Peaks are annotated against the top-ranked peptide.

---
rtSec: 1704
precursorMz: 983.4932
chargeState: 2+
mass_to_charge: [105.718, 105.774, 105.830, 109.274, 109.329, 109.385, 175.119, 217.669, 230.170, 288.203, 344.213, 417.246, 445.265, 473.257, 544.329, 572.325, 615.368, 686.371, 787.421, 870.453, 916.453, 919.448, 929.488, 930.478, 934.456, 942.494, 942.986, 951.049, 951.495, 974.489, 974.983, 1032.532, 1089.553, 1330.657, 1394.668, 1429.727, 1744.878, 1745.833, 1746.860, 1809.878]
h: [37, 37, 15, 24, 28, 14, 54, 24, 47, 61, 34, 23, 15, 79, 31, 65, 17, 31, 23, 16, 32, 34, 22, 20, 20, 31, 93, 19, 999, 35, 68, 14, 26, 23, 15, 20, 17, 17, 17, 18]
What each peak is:
| m/z | ion |
|---|---|
| 175.119 | y1 |
| 230.170 | cleaved tag |
| 288.203 | y2 |
| 344.213 | b1 |
| 417.246 | y3 |
| 445.265 | a2 |
| 473.257 | b2 |
| 544.329 | a3 |
| 572.325 | b3 |
| 686.371 | b4 |
| 787.421 | b5 |
| 870.453 | b6-CH4SO |
| 919.448 | y8 |
| 934.456 | b6 |
| 951.495 | parent-CH4SO^2 |
| 974.489 | parent-H2O^2 |
| 974.983 | parent-NH3^2 |
| 1032.532 | y9 |
| 1330.657 | y12-CH4SO |
| 1394.668 | y12 |
| 1429.727 | y13-CH4SO |
Assignment: [TMT6plex]-NEVNTM[Oxidation]LGQSTEELR, very high
Monoisotopic mass: 1964.9676 Da | Mass error: +2.2 ppm | Matched intensity: 77% | Bond coverage: 10 of 14 | Observed mass: 1964.972 Da

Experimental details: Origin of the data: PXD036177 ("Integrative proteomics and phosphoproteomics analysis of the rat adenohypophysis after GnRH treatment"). The sample comes from Rattus norvegicus. Conditions of this sample: material: adenohypophysis; multiplexed conditions: negative control and GnRH (gonadorelin) treated. Protease for the digest: trypsin. Instrument and fragmentation method: Q Exactive HF, HCD.